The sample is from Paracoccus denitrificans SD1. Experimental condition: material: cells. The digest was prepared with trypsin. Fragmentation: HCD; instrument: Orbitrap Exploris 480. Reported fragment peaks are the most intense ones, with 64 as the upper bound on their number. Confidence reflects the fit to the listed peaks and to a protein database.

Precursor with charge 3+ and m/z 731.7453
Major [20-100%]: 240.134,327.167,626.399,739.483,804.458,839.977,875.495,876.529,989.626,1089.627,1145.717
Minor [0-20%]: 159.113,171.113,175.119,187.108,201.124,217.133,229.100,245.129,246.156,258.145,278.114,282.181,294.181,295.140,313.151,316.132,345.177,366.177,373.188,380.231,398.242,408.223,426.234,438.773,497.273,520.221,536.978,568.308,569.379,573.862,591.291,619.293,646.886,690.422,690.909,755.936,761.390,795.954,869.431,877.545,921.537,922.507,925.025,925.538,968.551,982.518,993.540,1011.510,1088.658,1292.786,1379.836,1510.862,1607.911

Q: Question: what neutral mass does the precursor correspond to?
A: Using (m/z − 1.00728) × 3, the mass is 2192.214 Da.

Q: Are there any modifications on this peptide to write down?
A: None.

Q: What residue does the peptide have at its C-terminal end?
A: R, that is, arginine.

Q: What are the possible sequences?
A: {"GSLSVAAPMSFGVLHLGPIIAR": "very strong"}

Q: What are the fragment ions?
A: 175.119 -> y1, 246.156 -> y2, 569.379 -> y5, 626.399 -> y6, 739.483 -> y7, 438.773 -> y8(2+), 989.626 -> y9, 1145.717 -> y11, 1292.786 -> y12, 1510.862 -> y14, 755.936 -> y14(2+), 1607.911 -> y15, 804.458 -> y15(2+), 839.977 -> y16(2+), 875.495 -> y17(2+), 925.025 -> y18(2+), 968.551 -> y19(2+), 258.145 -> b3, 345.177 -> b4, 240.134 -> b3-H2O, 327.167 -> b4-H2O, 426.234 -> b5-H2O, 497.273 -> b6-H2O, 568.308 -> b7-H2O, 159.113 -> internal SV-CO, 171.113 -> internal VA, 187.108 -> internal SV, 201.124 -> internal SL, 229.100 -> internal PM, 316.132 -> internal PMS, 520.221 -> internal PMSFG, 619.293 -> internal PMSFGV

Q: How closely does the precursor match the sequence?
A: Calculated m/z 731.7453 implies an error of 0.0 ppm.

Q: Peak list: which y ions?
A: y1, y2, y5, y6, y7, y8, y9, y11, y12, y14, y15, y16, y17, y18 and y19.